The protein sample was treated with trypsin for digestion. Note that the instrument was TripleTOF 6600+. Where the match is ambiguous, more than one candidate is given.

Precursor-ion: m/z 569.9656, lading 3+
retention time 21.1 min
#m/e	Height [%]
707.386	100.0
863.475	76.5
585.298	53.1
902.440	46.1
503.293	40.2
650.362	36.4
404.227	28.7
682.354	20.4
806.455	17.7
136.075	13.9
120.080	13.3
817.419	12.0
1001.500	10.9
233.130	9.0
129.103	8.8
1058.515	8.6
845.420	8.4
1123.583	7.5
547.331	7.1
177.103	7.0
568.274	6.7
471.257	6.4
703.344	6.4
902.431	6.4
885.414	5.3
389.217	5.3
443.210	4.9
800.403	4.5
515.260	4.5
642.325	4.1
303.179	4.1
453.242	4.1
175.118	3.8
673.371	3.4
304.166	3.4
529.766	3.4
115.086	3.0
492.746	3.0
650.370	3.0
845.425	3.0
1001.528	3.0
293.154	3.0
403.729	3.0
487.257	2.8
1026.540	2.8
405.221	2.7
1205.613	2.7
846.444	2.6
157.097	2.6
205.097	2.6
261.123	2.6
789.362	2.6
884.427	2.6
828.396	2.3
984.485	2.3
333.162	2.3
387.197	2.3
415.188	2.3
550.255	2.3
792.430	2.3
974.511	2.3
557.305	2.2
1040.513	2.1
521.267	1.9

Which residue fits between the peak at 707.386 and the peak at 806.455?
The gap is 99.069, which matches valine (V), residue mass 99.068.

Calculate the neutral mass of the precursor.
With 1.00728 as the proton mass, (m/z − 1.00728) × 3 = 1706.875 Da.

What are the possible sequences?
* DNKLNPYGVGFVTQR 0.99

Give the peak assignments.
F immonium 120.080, int. GV-CO 129.103, Y immonium 136.075, int. GV 157.097, y1+ 175.118, int. GF-CO 177.103, int. GF 205.097, int. PY-CO 233.130, int. PY 261.123, b5++ 293.154, y2+ 303.179, int. VGF 304.166, b6-NH3++ 333.162, y3-NH3+ 387.197, y7++ 403.729, y3+ 404.227, b8-NH3++ 443.210, b4-H2O+ 453.242, b4+ 471.257, b9-NH3++ 492.746, y4+ 503.293, b10++ 529.766, a5+ 557.305, b5-NH3+ 568.274, b5+ 585.298, y5+ 650.362, b6+ 682.354, y6+ 707.386, y7+ 806.455, a7+ 817.419, b7-NH3+ 828.396, b7+ 845.420, y8-NH3+ 846.444, y8+ 863.475, b8-H2O+ 884.427, b8-NH3+ 885.414, b8+ 902.440, b9-NH3+ 984.485, b9+ 1001.500, y9+ 1026.540, b10-H2O+ 1040.513, b10+ 1058.515, y10+ 1123.583, b11+ 1205.613

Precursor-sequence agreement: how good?
With a calculated m/z of 569.9653, the error comes to +0.6 ppm.

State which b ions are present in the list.
b4, b5, b6, b7, b8, b9, b10 and b11.

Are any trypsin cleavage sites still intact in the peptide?
1 skipped, after K3.

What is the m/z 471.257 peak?
The ion observed at m/z 471.257 is b4+. It represents the first 4 residues (DNKL), charge 1+.